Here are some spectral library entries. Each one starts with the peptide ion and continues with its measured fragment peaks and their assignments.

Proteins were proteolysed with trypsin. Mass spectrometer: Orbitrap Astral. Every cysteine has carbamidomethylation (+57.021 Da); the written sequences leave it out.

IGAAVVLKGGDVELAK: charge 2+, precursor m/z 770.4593
129.102 / 588 y1-H2O
130.086 / 435 y1-NH3
147.113 / 760 y1
218.150 / 435 y2
242.149 / 426 b3
299.171 / 671 int GAAV
313.187 / 495 b4
384.260 / 714 a5
412.255 / 586 b5
511.322 / 405 b6
788.414 / 999 y8
789.427 / 368
916.507 / 391 y9
1029.593 / 880 y10
1128.659 / 745 y11
Confidence: firm